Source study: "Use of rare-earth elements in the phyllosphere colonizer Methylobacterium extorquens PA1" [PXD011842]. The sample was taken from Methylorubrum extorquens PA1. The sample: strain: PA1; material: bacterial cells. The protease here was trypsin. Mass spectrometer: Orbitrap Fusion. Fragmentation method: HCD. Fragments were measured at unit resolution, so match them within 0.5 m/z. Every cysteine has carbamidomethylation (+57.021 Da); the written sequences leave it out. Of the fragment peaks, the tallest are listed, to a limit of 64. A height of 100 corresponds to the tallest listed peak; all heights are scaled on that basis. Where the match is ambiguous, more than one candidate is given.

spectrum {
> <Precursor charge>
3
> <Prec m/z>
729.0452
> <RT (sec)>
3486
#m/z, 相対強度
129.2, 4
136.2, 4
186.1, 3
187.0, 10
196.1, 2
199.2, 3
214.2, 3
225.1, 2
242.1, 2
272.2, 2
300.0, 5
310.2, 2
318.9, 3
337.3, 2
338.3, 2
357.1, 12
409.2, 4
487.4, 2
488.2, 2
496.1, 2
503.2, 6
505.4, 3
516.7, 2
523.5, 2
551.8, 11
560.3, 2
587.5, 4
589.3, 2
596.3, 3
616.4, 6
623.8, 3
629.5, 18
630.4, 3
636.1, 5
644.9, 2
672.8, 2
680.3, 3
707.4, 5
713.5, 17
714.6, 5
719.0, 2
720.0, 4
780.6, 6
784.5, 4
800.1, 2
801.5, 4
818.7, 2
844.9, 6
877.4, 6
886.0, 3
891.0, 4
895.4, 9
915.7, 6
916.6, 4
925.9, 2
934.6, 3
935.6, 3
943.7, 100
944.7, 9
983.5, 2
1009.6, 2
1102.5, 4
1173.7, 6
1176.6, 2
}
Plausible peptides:
- DAIPTETRYEPQAPLSVAAR (prob. 90%)
Formula: C95H153N27O32 | Theoretical neutral mass: 2184.1175 Da | Share of listed intensity explained: 54% | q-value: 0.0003 | Stretches of unproven order: D1-A2, T5-E10, P11-Q12, S16-R20
What each peak is: 136.2 is immonium Y, 187.0 is b2, 357.1 is y7^2, 503.2 is y5, 505.4 is y10^2, 616.4 is y6, 629.5 is y17^3, 713.5 is y7, 714.6 is y7 M+1, 784.5 is y8, 895.4 is y16^2, 943.7 is y17^2, 1009.6 is y10, 1176.6 is b10